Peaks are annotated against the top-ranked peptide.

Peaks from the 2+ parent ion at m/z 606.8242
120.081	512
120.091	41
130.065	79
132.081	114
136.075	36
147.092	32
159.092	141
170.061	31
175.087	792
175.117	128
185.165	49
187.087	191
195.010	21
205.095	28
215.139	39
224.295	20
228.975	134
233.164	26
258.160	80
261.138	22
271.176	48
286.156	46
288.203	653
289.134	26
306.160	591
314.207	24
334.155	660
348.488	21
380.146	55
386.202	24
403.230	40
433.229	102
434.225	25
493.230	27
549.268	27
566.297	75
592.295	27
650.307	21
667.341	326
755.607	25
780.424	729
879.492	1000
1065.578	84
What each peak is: 879.492 y7; 780.424 y6; 334.155 b2; 288.203 y2; 306.160 a2; 120.081 immonium F; 667.341 y5; 159.092 immonium W; 175.117 y1; 433.229 b3; 1065.578 y8; 258.160 internal-WV-CO; 566.297 y4; 380.146 internal-TYD; 271.176 y2-NH3; 286.156 internal-WV; 403.230 y3; 215.139 internal-IT; 136.075 immonium Y; 549.268 y4-NH3; 493.230 internal-ITYD; 386.202 y3-NH3; 314.207 internal-VIT; 650.307 y5-NH3
Peptide: FWVITYDLR - confident, 99%
Formula: C60H85N13O14
Monoisotopic mass: 1211.6339 Da
Bond coverage: 8 of 8
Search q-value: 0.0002
Neutral mass: 1211.634 Da
Order not fixed by the main ion series: none

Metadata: Sample details: organism: Metallosphaera javensis; material: whole cells; treatment: none (host monoculture). Peptides were produced with trypsin as the protease. Mass spectrometer: Orbitrap Exploris 480. Fragmentation method: HCD.